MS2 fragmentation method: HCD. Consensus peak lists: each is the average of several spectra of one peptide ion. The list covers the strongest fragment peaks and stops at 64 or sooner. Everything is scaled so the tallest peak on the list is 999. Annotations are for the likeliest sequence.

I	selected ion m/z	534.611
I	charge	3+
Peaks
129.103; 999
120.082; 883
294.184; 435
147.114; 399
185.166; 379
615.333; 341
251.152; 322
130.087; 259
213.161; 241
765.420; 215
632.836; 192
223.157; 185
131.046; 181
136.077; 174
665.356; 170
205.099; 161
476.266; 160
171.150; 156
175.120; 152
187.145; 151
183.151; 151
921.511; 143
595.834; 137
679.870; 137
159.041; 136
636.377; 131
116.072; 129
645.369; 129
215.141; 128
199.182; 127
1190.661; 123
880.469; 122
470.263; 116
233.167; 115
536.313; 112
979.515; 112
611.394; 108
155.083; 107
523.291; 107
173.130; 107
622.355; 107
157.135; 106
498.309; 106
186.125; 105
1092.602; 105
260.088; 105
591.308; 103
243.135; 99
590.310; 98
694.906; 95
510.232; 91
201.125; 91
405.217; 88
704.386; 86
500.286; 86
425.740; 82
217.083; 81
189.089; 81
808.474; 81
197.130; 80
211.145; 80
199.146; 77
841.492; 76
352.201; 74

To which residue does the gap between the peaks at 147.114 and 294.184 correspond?
Delta = 147.070; match: phenylalanine (F) (residue mass 147.068).

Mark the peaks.
y_1 at 147.114, y_2 at 294.184, y_4 at 536.313, y_5 at 665.356, y_7(2+) at 425.740, y_8 at 979.515, y_9 at 1092.602, y_10(2+) at 615.333, b_1 at 159.041, b_2 at 260.088, b_4 at 510.232, b_10(2+) at 590.310, y_1-H2O at 129.103, y_1-NH3 at 130.087, y_3-H2O at 405.217, a_1 at 131.046, internal TLH at 352.201, F immonium at 120.082

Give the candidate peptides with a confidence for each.
(carb)-DTLHLEGKELEFK (confident, 99%)

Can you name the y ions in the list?
y1, y2, y4, y5, y7, y8, y9 and y10.

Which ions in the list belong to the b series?
b1, b2, b4 and b10.